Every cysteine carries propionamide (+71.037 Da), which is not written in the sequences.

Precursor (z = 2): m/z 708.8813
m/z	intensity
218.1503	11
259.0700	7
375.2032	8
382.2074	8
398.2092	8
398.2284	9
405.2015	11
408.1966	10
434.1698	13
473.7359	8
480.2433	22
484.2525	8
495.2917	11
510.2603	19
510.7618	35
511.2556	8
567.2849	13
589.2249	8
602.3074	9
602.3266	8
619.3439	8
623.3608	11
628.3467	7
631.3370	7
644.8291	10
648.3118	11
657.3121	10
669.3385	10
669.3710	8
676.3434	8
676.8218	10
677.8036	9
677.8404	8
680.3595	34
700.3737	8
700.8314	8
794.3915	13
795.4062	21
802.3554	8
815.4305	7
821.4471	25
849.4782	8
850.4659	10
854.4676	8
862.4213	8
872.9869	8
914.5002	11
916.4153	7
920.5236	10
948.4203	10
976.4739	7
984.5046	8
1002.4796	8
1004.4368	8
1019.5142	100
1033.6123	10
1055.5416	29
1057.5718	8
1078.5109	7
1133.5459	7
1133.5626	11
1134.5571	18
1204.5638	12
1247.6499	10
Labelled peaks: 218.1503 -> y2 | 480.2433 -> y4 | 680.3595 -> y6 | 794.3915 -> y7 | 1019.5142 -> y9 | 510.2603 -> y9++ | 1133.5626 -> y10 | 567.2849 -> y10++ | 495.2917 -> b5 | 623.3608 -> b6 | 1002.4796 -> y9-NH3 | 700.3737 -> prec-NH3++
Ranking:
1) VALNPQNTVFDAK | 99%
PTMs: none
Molecular formula: C63H101N17O20
Monoisotopic mass: 1415.7409 Da
Error: +5.1 ppm
Explained intensity: 32%
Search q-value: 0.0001
Protein match: Heat shock 70 kDa protein 1A (HSPA1A, P0DMV8)
Location: 59-71
Species: Homo sapiens
Measured neutral mass: 1415.748 Da
Peptide ends: one end was not made by the enzyme

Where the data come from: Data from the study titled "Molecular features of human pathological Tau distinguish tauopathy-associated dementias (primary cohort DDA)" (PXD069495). The sample under study is from Homo sapiens. The proteins underwent trypsin digestion. Measured on timsTOF Pro.